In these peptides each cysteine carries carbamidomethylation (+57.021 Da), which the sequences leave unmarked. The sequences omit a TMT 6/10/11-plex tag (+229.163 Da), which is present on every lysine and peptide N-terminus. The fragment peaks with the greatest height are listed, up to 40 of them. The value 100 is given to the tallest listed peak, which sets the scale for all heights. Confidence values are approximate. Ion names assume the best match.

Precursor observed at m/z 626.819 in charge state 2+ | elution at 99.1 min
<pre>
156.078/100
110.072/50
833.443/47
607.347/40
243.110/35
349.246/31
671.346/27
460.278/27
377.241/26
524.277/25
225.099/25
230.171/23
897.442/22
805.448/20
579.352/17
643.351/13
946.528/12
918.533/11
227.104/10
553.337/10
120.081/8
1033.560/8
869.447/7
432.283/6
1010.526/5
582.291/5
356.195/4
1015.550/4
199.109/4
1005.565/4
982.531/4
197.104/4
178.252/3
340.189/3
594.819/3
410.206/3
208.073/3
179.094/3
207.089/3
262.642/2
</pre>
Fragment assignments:
y1: 156.078
immonium H: 110.072
b5-CH4SO: 833.443
b3-CH4SO: 607.347
y2: 243.110
a1: 349.246
b3: 671.346
b2-CH4SO: 460.278
b1: 377.241
b2: 524.277
y2-H2O: 225.099
intact tag: 230.171
b5: 897.442
a3: 643.351
b6-CH4SO: 946.528
internal-PE: 227.104
immonium F: 120.081
b7-CH4SO: 1033.560
a5: 869.447
b6: 1010.526
y5: 582.291
y3: 356.195
internal-PE-CO: 199.109
a6: 982.531
internal-PEL: 340.189
precursor-CH4SO++: 594.819
Peptide call: FM(+15.99)FPELSH
Confidence: 0.99
Could also be: -
Backbone bonds with an ion: 6 of 7; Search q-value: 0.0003; Specificity: one end was not made by the enzyme; Order not fixed by the main ion series: P4-E5

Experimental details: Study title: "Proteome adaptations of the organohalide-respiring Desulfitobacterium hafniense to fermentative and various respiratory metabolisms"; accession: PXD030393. The biological source of the sample is Desulfitobacterium hafniense DCB-2. Experimental condition: strain: DCB-2; material: cells; extract: OFF-Gel peptide fraction; fraction: 05. Protein digestion was performed with trypsin. For these measurements the instrument was Orbitrap Fusion Lumos and fragmentation was done by HCD.